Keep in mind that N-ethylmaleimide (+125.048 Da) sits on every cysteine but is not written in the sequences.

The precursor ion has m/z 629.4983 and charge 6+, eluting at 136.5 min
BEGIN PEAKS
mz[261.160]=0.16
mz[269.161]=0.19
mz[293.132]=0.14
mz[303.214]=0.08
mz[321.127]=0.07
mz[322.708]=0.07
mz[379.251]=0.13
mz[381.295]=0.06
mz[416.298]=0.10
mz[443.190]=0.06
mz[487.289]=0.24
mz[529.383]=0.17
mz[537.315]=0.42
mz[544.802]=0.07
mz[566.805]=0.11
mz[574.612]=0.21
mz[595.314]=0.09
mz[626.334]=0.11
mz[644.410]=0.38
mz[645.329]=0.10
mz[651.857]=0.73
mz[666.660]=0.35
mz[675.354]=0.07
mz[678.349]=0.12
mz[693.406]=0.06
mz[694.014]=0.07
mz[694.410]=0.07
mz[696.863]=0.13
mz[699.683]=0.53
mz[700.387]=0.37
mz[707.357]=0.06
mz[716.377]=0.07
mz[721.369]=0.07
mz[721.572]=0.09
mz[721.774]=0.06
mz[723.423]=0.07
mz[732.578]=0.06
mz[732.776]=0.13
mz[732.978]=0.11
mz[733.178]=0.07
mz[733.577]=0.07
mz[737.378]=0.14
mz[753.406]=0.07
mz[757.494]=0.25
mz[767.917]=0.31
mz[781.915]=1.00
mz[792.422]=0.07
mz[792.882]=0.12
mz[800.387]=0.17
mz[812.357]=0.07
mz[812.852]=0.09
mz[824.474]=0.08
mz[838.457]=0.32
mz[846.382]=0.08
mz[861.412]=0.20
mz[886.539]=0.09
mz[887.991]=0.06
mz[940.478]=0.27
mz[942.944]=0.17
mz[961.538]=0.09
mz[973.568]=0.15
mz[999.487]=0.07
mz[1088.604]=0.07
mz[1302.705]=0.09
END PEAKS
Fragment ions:
y2: 303.214
y5²⁺: 322.708
y6²⁺: 379.251
y3: 416.298
y8²⁺: 487.289
y4: 529.383
y9²⁺: 544.802
y14³⁺: 574.612
y10²⁺: 626.334
y5: 644.410
b12²⁺: 651.857
y16³⁺: 666.660
y17³⁺: 699.683
b13²⁺: 700.387
y18³⁺: 737.378
y6: 757.494
b14²⁺: 781.915
y13²⁺: 792.882
b15²⁺: 838.457
y14²⁺: 861.412
y7: 886.539
b16²⁺: 887.991
y15²⁺: 942.944
y8: 973.568
y16²⁺: 999.487
y9: 1088.604
b12: 1302.705
Interpretation: LGPLKLEEVHADPYIVIYHDAM(ox)YDSEIDLIKR - secure
Modifications: oxidation on M22; Precursor error: +6.1 ppm; Matched intensity: 60%; Protein match: procollagen-proline 4-dioxygenase (PH4alphaEFB, Q9VA69); Protein's organism: Drosophila melanogaster; Residues whose order the peaks leave open: L1-D12, D20-M22, K31-R32

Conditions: Organism: Drosophila melanogaster. Peptides were generated by digestion with trypsin. Instrument: Q Exactive Plus; fragmentation: HCD.